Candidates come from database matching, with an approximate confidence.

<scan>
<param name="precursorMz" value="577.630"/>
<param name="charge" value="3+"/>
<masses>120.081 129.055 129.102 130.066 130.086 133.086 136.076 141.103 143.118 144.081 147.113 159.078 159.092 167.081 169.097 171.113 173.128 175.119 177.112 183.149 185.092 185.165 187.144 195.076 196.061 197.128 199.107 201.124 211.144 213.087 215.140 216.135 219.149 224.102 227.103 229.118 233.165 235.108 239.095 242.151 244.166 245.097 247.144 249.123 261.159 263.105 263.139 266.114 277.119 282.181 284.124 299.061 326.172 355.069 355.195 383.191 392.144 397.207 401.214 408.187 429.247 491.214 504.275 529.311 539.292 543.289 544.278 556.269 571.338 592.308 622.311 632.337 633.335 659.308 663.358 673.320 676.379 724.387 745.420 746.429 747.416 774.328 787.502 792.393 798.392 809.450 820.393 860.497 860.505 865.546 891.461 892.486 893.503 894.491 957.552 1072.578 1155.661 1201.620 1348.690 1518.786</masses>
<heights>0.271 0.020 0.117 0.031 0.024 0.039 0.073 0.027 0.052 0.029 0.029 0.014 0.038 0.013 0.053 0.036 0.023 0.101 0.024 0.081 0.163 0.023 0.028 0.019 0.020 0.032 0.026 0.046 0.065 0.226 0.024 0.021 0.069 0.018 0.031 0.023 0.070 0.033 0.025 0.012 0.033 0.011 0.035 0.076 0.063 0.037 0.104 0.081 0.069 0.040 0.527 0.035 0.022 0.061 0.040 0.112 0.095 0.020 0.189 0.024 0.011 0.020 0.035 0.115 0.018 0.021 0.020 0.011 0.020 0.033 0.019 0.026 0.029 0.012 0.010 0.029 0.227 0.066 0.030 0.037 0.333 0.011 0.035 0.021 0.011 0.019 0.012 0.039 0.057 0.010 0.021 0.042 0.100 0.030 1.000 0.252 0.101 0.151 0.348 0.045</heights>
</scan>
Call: DPAVFEDPLAFKPER, 0.99
Modifications: none
Calculated mass: 1729.8675 Da
Bond coverage: 12 of 14
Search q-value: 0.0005
Source protein: Cytochrome P450 (SMACR_07680, A0A8S8ZZI7)
Species: Sordaria macrospora
Order not shown by the fragments: D1-P2, P13-E14
Fragment ions: {"120.081": "imm. F", "141.103": "int PA-CO", "143.118": "int AV-CO", "169.097": "int PA", "171.113": "int AV", "175.119": "y(1)", "183.149": "int PL-CO", "185.092": "a(2)", "195.076": "b(2)-H2O", "199.107": "int PE-CO", "211.144": "int PL", "213.087": "b(2)", "219.149": "int VF-CO", "227.103": "int PE", "247.144": "int VF", "249.123": "int FE-CO", "266.114": "b(3)-H2O", "277.119": "int FE", "282.181": "int PLA", "284.124": "b(3)", "326.172": "int DPL", "355.195": "a(4)", "383.191": "b(4)", "392.144": "int FED", "397.207": "int DPLA", "401.214": "y(3)", "429.247": "int PLAF", "491.214": "int VFED", "529.311": "y(4)", "544.278": "int PAVFE", "592.308": "y(10)-H2O 2+", "659.308": "b(6)", "676.379": "y(5)", "724.387": "y(12) 2+", "747.416": "y(6)", "774.328": "b(7)", "860.497": "y(7)", "957.552": "y(8)", "1072.578": "y(9)", "1201.620": "y(10)", "1348.690": "y(11)", "1518.786": "y(13)"}

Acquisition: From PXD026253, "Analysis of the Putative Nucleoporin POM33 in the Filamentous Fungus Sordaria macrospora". The sample analysed here came from Sordaria macrospora. The study asks which proteins interact with the putative nucleoporin POM33 in Sordaria macrospora, and whether it anchors the STRIPAK complex. TagRFP-T pulldowns from a POM33-TagRFP-T complemented deletion strain were compared with a free TagRFP-T control strain, with three biological replicates in two independent experiments, followed by label-free quantification. Conditions of this sample: material: mycelium; medium: biomalt maize medium (BMM), liquid; time: 3 days growth; extract: anti-TagRFP-T pulldown, in-gel tryptic digest. Digested with trypsin. MS instrument: Q Exactive HF. Fragment m/z values are singly charged equivalents where a charge could be assigned, and as recorded otherwise.